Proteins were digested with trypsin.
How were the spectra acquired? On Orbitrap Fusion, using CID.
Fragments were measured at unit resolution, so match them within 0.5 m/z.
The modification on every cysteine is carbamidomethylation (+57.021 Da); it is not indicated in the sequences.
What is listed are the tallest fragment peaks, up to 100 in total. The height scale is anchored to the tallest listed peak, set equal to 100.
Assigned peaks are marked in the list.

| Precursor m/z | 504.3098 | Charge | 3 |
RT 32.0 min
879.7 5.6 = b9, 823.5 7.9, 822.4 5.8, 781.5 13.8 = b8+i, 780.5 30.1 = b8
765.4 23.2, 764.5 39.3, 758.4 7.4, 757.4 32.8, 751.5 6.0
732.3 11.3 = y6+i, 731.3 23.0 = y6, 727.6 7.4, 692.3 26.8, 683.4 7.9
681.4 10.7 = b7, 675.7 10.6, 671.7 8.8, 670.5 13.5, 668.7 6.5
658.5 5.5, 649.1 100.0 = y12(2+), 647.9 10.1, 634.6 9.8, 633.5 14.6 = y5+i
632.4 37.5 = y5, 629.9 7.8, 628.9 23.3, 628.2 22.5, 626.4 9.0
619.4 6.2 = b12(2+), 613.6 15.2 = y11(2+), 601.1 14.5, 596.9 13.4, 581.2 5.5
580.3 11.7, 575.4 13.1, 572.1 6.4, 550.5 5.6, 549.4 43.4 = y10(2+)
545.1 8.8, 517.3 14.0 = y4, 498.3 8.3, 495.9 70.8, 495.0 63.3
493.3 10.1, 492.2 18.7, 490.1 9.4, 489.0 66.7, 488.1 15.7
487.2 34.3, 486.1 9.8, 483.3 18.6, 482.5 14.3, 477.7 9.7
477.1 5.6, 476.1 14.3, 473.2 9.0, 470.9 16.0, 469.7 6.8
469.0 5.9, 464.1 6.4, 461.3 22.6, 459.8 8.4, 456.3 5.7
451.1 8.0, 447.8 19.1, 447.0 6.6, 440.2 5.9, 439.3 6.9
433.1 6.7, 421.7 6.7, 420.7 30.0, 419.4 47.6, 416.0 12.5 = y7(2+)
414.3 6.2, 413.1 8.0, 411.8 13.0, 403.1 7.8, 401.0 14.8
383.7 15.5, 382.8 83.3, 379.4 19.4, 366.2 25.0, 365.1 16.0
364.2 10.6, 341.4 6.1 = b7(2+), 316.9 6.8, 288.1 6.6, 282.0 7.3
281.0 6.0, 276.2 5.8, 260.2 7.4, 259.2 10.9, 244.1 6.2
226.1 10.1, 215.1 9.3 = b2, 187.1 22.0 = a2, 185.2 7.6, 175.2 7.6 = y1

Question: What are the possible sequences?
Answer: TIAKPVAVVDDKVR [0.99]

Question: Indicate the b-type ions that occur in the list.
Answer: b2, b7, b8, b9 and b12.

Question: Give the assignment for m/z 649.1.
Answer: Ion y12(2+) is the peak at m/z 649.1: the last 12 residues (AKPVAVVDDKVR), charge 2+.

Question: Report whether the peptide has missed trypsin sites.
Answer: Missed sites: 1, after K12.

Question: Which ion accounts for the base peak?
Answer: m/z 649.1 represents y12(2+), namely the last 12 residues (AKPVAVVDDKVR), charge 2+.